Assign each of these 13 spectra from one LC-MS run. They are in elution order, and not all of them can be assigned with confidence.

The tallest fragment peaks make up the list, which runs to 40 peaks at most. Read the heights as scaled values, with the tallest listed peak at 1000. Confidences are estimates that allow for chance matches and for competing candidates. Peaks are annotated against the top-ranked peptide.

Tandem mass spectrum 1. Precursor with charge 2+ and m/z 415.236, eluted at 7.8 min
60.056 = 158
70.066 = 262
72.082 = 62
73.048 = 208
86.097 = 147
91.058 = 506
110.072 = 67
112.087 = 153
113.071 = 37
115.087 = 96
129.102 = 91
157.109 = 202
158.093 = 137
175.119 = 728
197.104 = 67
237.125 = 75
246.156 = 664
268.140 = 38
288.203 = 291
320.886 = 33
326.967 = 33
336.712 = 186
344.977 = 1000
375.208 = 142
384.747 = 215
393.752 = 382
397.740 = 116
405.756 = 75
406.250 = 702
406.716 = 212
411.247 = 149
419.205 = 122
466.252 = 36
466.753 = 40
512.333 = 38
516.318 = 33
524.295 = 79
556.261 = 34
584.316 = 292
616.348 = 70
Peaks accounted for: [(175.119, "y1"), (246.156, "y2"), (584.316, "b6"), (406.716, "precursor-NH3++"), (157.109, "y1-H2O"), (112.087, "R-NH3 immonium"), (86.097, "L/I immonium"), (158.093, "y1-NH3"), (616.348, "y6"), (197.104, "b2-NH3"), (268.140, "b3-NH3")]
Best candidate: GRALADAR
Certainty: 60%

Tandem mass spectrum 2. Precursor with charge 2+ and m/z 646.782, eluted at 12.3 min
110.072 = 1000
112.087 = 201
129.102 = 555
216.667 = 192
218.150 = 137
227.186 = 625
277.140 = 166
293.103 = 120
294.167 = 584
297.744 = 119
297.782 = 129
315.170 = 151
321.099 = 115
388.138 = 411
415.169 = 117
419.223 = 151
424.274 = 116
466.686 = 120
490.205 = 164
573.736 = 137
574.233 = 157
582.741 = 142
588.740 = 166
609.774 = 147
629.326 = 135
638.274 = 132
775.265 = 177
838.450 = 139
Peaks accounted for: none made
Best candidate: not identified

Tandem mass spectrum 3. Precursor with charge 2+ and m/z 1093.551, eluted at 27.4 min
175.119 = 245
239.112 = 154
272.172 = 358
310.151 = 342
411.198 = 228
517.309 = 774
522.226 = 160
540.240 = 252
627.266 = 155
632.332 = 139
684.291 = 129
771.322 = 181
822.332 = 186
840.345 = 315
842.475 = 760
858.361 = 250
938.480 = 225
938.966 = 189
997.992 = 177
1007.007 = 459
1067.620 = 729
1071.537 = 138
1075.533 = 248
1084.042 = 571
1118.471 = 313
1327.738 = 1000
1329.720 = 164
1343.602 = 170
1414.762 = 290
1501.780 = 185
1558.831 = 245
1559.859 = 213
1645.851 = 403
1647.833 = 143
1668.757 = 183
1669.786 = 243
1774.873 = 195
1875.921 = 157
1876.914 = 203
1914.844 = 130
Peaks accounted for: none made
Best candidate: no confident match

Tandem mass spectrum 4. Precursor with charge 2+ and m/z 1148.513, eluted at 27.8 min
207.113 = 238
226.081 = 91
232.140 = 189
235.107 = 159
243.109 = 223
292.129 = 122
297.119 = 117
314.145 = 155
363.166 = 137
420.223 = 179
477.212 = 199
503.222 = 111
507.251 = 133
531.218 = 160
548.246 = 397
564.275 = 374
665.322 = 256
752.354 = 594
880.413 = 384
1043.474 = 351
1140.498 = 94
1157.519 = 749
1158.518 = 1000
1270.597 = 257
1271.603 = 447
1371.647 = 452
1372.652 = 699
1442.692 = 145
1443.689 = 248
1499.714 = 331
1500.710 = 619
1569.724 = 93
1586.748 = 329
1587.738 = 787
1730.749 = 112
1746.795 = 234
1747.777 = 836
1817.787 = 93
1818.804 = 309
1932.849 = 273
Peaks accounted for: none made
Best candidate: unknown
Several fragments fit a peptide of similar m/z: AYQNAC[Carbamidomethyl]SGATINYQSTGSSTGR/2 at m/z 1147.51, with y2 232.140, b2 235.107, b3 363.166, y4 420.223, b4 477.212, y5 507.251, b5 548.246, y6 564.275, y7 665.322, y8 752.354, y9 880.413, y10 1043.474, y11 1157.519, y12 1270.597, y13 1371.647, y14 1442.692, y15 1499.714, y16 1586.748, b16 1730.749

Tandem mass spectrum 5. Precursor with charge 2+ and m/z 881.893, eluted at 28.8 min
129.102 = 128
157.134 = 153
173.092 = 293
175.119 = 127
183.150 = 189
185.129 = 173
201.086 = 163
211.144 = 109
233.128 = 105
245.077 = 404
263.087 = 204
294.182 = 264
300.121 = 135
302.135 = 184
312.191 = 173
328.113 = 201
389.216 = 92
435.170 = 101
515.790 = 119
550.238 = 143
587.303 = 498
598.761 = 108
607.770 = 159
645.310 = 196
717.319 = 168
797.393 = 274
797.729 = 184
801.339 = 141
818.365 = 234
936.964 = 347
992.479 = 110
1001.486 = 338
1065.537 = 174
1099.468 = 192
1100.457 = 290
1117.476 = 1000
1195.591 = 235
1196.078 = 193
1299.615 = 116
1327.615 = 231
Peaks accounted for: none made
Best candidate: none found

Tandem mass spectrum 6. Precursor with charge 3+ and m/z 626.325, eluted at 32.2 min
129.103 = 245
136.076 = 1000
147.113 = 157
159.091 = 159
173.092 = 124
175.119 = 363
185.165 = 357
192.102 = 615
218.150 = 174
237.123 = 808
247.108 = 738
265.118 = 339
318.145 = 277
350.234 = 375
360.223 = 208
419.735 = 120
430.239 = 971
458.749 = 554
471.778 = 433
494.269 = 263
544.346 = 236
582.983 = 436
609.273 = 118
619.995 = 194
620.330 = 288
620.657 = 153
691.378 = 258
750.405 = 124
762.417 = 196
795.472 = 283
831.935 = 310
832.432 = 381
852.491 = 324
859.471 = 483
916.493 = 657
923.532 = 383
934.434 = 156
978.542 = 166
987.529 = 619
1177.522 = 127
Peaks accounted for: none made
Best candidate: unidentified

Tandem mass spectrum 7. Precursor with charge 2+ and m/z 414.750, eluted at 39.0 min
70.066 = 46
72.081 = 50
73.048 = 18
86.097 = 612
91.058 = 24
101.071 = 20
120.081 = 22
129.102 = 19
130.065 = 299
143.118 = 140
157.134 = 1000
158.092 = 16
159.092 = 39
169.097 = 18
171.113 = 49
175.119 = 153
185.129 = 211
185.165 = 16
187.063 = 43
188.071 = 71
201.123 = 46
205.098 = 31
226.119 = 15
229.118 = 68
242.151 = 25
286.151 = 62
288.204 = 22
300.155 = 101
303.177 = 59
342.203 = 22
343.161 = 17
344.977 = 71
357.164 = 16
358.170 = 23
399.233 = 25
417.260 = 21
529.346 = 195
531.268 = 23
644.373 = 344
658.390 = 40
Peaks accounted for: [(157.134, "a2"), (86.097, "L/I immonium"), (644.373, "y5"), (185.129, "b2"), (529.346, "y4"), (175.119, "y1"), (300.155, "b3"), (229.118, "internal ID"), (286.151, "y2-NH3"), (303.177, "y2"), (201.123, "internal ID-CO"), (242.151, "internal LQ"), (399.233, "y3-NH3"), (342.203, "internal IDL"), (101.071, "Q immonium"), (158.092, "y1-NH3")]
Best candidate: AIDLLQR
Certainty: 40%

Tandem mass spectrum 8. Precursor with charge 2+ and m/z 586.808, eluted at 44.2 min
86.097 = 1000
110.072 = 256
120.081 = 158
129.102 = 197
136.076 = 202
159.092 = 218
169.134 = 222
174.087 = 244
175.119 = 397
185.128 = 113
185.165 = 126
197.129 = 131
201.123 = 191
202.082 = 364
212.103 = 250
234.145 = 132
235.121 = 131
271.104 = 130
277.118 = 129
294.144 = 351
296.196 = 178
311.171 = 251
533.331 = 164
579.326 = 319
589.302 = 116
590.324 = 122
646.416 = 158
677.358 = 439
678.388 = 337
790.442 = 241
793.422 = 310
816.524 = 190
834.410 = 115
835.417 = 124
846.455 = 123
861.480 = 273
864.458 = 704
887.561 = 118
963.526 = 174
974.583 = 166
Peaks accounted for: none made
Best candidate: no peptide assigned

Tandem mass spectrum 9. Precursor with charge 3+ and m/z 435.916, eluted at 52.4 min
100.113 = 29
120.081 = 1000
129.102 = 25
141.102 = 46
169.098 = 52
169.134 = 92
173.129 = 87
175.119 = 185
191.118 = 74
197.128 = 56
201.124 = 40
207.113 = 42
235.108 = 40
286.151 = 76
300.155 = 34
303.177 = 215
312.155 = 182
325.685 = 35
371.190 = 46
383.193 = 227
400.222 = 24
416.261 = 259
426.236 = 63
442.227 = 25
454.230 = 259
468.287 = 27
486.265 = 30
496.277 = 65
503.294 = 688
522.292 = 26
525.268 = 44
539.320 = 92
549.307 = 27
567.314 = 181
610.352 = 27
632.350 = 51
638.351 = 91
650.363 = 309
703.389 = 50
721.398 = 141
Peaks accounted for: none made
Best candidate: no peptide assigned

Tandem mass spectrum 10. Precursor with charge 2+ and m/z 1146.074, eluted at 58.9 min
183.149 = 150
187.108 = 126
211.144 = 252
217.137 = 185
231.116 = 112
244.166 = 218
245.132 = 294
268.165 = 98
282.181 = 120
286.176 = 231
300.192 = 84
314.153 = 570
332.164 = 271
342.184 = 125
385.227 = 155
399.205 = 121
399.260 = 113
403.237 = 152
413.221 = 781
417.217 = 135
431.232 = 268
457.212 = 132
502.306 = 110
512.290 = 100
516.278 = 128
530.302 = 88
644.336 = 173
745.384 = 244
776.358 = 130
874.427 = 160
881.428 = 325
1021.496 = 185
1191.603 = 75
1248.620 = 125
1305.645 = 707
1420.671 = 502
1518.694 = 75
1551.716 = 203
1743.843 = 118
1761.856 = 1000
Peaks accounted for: [(413.221, "b4-H2O"), (1305.645, "y15"), (314.153, "b3-H2O"), (245.132, "b2"), (332.164, "b3"), (431.232, "b4"), (211.144, "internal PL"), (745.384, "y9"), (286.176, "internal SVV"), (244.166, "y2"), (217.137, "a2"), (1021.496, "y11"), (644.336, "y8"), (874.427, "y10"), (403.237, "a4"), (183.149, "internal PL-CO"), (516.278, "y6"), (187.108, "internal SV"), (342.184, "internal PLM"), (1248.620, "y14"), (282.181, "internal LSV-H2O"), (1743.843, "y19-NH3"), (399.260, "internal LSVV"), (502.306, "a5"), (512.290, "b5-H2O"), (268.165, "internal SVV-H2O"), (530.302, "b5"), (300.192, "internal LSV"), (1191.603, "y13")]
Best candidate: MLSVVPLMNGGGLFETGAGGSAPK as its M+1 isotope
Certainty: 90%

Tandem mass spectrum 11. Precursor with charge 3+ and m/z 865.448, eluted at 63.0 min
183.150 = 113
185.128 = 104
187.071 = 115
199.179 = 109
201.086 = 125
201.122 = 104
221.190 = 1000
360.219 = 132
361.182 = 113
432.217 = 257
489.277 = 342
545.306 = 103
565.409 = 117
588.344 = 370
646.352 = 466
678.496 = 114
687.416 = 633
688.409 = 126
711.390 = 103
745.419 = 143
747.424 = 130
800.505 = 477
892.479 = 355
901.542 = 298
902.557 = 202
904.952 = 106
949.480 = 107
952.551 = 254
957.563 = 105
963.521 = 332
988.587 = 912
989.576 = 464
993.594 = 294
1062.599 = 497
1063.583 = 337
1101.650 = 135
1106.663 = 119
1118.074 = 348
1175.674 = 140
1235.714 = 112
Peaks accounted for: none made
Best candidate: unassigned
Several fragments fit a peptide of similar m/z: KPLLIIAEDIEGEALSTLVVNSIR/3 at m/z 865.16, with y4 489.277, b5 565.409, y5 588.344, b6 678.496, y6 687.416, y8 901.542, b9 993.594

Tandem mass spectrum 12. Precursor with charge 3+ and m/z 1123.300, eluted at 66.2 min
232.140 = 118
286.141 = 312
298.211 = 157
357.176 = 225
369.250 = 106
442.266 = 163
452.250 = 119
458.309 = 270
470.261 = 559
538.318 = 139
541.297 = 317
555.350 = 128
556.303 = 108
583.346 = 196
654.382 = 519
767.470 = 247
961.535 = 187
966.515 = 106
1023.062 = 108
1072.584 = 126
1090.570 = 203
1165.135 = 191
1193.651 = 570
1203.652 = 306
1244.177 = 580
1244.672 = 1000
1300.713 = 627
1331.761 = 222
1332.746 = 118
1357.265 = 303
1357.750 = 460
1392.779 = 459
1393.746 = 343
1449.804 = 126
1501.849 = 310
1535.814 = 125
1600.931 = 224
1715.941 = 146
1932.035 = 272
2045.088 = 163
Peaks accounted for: none made
Best candidate: unidentified
Several fragments fit a peptide of similar m/z: AILGDIAILTGGQVISEDVGLKLESTSLDLLGR/3 at m/z 1122.96, with y2 232.140, b3 298.211, y4 458.309, b5 470.261, b6 583.346, b7 654.382, b8 767.470, y9 961.535, y10 1090.570, y11 1203.652, y12 1331.761, y14 1501.849, y15 1600.931, y18 1932.035

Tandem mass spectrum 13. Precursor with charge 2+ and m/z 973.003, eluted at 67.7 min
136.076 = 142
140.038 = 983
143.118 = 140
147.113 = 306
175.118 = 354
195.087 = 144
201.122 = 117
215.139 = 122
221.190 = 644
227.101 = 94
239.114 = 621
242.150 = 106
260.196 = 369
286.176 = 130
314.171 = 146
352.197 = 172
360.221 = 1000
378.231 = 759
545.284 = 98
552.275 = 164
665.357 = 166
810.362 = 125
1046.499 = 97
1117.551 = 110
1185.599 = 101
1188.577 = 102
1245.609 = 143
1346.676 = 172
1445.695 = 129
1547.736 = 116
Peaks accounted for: none made
Best candidate: unidentified

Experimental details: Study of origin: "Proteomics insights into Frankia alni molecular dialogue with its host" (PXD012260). Species: Frankia alni ACN14a. Experimental condition: strain: ACN14a. Digestion of the proteins employed trypsin. These spectra were measured on Q Exactive.